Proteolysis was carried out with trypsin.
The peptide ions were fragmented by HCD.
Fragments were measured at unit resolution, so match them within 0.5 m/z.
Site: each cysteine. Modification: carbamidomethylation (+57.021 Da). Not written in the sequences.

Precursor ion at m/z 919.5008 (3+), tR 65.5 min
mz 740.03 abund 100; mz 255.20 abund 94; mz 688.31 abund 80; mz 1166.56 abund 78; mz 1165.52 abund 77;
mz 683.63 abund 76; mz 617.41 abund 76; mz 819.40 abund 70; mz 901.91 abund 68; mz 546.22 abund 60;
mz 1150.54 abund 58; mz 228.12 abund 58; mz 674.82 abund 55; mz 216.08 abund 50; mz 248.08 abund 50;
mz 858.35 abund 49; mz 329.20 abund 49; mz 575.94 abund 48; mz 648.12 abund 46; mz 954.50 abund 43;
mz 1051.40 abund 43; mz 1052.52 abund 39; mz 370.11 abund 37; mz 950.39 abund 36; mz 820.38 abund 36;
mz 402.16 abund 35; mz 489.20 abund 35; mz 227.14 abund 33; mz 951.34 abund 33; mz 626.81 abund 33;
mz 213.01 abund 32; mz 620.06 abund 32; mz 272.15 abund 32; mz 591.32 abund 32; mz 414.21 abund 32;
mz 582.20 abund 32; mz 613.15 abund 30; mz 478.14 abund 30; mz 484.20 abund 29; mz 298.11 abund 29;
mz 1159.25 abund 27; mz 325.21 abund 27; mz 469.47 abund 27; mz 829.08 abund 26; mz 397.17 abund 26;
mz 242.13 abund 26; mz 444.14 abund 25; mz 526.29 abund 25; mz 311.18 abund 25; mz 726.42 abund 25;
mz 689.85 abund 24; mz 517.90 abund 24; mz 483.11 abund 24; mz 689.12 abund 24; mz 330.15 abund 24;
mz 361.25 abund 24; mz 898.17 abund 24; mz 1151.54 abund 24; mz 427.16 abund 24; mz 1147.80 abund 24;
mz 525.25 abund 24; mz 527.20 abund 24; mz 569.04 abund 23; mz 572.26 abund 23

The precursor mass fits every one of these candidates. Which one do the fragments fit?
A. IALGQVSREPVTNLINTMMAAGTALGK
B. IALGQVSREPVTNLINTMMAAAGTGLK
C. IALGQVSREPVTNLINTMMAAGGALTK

C
b and y ions matched to peaks: 20 for A, 19 for B and 22 for C.

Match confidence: 99%
Matched peaks: b14²⁺ 740.03; y8 688.31; y12 1165.52; b13²⁺ 683.63; y7 617.41; y9 819.40; y18²⁺ 901.91; y6 546.22; b11 1150.54; y2 248.08; y25³⁺ 858.35; b11²⁺ 575.94; b9 954.50; y11 1051.40; y10 950.39; y9 isotope 820.38; y5 489.20; b6 582.20; b3 298.11; b5²⁺ 242.13; b10²⁺ or y11²⁺ 526.29; b5 483.11; y8 isotope 689.12; y3 361.25; b11 isotope 1151.54